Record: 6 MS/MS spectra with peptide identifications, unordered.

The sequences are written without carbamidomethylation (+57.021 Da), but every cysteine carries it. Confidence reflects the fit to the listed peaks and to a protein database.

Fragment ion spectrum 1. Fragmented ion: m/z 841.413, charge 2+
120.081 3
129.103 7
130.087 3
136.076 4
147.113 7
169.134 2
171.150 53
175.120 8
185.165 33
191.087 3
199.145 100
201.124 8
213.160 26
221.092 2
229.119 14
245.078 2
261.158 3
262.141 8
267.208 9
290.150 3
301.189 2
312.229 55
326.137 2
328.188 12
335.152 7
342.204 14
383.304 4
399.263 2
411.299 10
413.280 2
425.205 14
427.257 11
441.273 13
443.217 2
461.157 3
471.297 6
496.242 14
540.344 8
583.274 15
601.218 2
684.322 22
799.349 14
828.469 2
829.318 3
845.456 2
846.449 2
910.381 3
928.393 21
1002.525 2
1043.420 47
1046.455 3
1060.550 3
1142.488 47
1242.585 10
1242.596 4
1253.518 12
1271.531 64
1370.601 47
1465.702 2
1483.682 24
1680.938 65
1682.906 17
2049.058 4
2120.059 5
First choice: VVIVEVDEDTSAYDK
ID confidence: 0.99
Monoisotopic mass: 1680.8094 Da
Precursor neutral mass: 1680.811 Da
Interpreted peaks: y1 147.113; y2 262.141; y3 425.205; y4 496.242; y5 583.274; y6 684.322; y7 799.349; y8 928.393; y9 1043.420; y10 1142.488; y11 1271.531; y12 1370.601; y13 1483.682; b2 199.145; b3 312.229; b4 411.299; b5 540.344; y1-H2O 129.103; y1-NH3 130.087; y8-H2O 910.381; y11-H2O 1253.518; a2 171.150; a4 383.304; int VI-CO 185.165; int VE-CO 201.124; int VI 213.160; int VE 229.119; int DE 245.078; int VEV 328.188; int IVE 342.204; int VIVE 441.273; int VEVD 443.217; imm(Y) 136.076

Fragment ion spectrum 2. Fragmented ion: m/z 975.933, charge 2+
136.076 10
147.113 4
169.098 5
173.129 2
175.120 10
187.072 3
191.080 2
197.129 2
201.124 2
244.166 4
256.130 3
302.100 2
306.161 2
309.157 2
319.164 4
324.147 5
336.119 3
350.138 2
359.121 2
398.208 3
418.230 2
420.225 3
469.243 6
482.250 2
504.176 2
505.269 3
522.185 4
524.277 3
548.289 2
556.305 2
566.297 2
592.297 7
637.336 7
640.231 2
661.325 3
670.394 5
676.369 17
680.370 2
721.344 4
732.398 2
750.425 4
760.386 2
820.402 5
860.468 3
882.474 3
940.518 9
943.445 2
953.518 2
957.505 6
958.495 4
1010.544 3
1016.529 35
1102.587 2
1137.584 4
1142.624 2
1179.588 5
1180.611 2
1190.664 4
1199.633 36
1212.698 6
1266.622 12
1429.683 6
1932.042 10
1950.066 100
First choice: YGDGEYSYPVVESSVGDK
ID confidence: 0.99
Monoisotopic mass: 1949.8531 Da
Precursor neutral mass: 1949.851 Da
Interpreted peaks: y1 147.113; y3 319.164; y4 418.230; y5 505.269; y6 592.297; y7 721.344; y8 820.402; y10 1016.529; y11 1179.588; y12 1266.622; y13 1429.683; b3 336.119; b5 522.185; b5-H2O 504.176; int DGE 302.100; int GEY 350.138; int GDGE 359.121; imm(Y) 136.076

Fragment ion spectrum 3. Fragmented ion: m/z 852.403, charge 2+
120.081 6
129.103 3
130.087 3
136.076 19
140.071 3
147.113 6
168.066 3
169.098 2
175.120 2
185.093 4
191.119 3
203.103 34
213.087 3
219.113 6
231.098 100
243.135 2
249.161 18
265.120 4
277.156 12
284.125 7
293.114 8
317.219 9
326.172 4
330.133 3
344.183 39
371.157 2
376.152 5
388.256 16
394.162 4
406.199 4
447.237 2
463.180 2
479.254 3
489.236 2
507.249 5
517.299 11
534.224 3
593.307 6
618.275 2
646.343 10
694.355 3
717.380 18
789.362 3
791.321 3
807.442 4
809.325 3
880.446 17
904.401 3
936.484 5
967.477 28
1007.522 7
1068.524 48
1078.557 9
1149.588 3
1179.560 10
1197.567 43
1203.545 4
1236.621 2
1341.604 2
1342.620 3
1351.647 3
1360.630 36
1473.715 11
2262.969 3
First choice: TELYETSYAEEAGIK
ID confidence: 0.99
Monoisotopic mass: 1702.7938 Da
Precursor neutral mass: 1702.791 Da
Interpreted peaks: y1 147.113; y3 317.219; y4 388.256; y5 517.299; y6 646.343; y7 717.380; y8 880.446; y9 967.477; y10 1068.524; y11 1197.567; y12 1360.630; y13 1473.715; b2 231.098; b3 344.183; b4 507.249; y1-H2O 129.103; y1-NH3 130.087; y11-H2O 1179.560; y12-H2O 1342.620; b2-H2O 213.087; b3-H2O 326.172; b4-H2O 489.236; b5-H2O 618.275; a2 203.103; a4 479.254; int EL 243.135; int LY-CO 249.161; int YE-CO 265.120; int LY 277.156; int YE 293.114; int AEE 330.133; int YET-H2O 376.152; int YET 394.162; int ELY 406.199; imm(Y) 136.076

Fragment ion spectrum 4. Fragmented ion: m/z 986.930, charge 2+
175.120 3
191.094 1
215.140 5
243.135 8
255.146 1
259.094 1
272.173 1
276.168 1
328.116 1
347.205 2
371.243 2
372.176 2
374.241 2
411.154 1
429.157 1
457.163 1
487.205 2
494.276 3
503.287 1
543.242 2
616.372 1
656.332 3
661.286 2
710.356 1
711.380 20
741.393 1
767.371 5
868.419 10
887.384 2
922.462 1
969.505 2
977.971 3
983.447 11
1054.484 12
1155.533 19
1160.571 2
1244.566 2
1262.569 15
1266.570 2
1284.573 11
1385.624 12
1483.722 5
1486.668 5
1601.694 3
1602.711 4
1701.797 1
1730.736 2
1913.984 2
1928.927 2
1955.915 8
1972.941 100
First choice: LEEDTTETADTGSEFATR
ID confidence: 0.90
Monoisotopic mass: 1971.8545 Da
Precursor neutral mass: 1971.845 Da
Interpreted peaks: y1 175.120; y2 276.168; y3 347.205; y4 494.276; y6 710.356; y7 767.371; y8 868.419; y9 983.447; y10 1054.484; y11 1155.533; y12 1284.573; y13 1385.624; y14 1486.668; y15 1601.694; y16 1730.736; b2 243.135; b3 372.176; b4 487.205; y12-H2O 1266.570; a2 215.140; y15 13C 1602.711

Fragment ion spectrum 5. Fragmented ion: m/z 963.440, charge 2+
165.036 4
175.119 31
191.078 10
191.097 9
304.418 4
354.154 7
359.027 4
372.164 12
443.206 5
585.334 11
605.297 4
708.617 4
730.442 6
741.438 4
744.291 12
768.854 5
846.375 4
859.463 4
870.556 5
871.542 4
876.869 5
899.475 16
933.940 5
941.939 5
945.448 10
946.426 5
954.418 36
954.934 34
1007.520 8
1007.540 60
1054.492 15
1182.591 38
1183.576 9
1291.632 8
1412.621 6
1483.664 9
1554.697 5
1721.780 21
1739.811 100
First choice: ADWSQESDHERPLAER
ID confidence: 0.90
Monoisotopic mass: 1924.8664 Da
Precursor neutral mass: 1924.865 Da
Interpreted peaks: y1 175.119; y5 585.334; y6 741.438; y8 1007.540; y10++ 605.297; y14 1739.811; y13-NH3++ 768.854; p-NH3++ 954.934

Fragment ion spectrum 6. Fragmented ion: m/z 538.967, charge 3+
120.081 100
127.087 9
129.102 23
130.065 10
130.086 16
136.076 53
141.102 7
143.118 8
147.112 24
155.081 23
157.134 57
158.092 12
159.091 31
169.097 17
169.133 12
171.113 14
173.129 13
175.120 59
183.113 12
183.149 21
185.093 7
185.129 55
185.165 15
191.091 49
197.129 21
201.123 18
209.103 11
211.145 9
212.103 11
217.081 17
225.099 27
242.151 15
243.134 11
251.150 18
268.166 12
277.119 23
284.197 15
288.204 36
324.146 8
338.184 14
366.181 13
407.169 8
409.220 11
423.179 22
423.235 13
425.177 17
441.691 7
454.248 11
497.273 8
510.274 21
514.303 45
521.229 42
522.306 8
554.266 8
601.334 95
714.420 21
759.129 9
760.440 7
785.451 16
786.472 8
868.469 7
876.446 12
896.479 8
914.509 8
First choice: ALVAAAGFEALSPELR
ID confidence: 0.99
Monoisotopic mass: 1613.8777 Da
Precursor neutral mass: 1613.879 Da
Interpreted peaks: y1 175.120; y2 288.204; y4 514.303; y5 601.334; y6 714.420; y7 785.451; y8 914.509; b2 185.129; b3 284.197; y1-NH3 158.092; y4-NH3 497.273; y8-H2O 896.479; a2 157.134; int VAA 242.151; imm(F) 120.081

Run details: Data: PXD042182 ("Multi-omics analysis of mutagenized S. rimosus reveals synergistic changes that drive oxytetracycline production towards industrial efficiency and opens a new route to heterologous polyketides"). The sample under study is from Streptomyces rimosus subsp. rimosus. The enzyme used for digestion was trypsin. Tandem mass spectra were obtained on Q Exactive HF. Note that fragments of known charge are reported as if singly charged.